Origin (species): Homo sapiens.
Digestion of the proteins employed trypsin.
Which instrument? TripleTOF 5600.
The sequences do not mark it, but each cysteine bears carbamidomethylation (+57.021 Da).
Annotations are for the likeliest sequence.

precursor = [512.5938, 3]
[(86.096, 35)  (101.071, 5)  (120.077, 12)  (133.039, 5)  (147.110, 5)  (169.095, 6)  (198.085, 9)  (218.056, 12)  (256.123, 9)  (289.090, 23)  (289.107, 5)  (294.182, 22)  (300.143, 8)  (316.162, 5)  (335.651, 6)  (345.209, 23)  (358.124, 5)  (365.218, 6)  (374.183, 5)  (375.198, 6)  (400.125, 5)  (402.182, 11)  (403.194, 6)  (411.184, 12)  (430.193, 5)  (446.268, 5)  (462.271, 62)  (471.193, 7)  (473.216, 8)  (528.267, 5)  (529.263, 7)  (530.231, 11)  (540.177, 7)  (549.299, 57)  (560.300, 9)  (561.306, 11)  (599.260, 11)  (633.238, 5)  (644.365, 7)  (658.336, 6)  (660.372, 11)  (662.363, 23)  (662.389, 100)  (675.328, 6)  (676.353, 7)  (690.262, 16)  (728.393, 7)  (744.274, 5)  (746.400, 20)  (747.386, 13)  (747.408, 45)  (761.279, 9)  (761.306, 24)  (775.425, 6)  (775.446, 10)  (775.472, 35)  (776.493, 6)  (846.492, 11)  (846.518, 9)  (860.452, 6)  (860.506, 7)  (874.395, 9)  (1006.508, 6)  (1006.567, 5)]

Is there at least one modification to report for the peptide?
No modification to report.

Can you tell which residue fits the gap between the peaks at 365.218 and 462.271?
With a residue mass of 97.053, proline (P) matches the gap of 97.053.

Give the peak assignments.
662.389 is y6; 462.271 is y4; 549.299 is y5; 86.096 is immonium L/I; 775.472 is y7; 761.306 is b7; 294.182 is y2; 690.262 is b6; 218.056 is b2; 530.231 is b5; 402.182 is b4; 874.395 is b8; 846.518 is y8; 473.216 is int CALQ; 644.365 is y6-H2O; 169.095 is int PA; 365.218 is y3; 744.274 is b7-NH3; 374.183 is a4; 101.071 is immonium Q

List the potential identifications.
GCALQCAILSPAFK (prob. 0.99)

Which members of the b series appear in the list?
b2, b4, b5, b6, b7 and b8.

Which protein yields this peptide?
Heat shock 70 kDa protein 4L (HSPA4L, O95757), residues 375 to 388 (other genes whose proteins hold it: 2).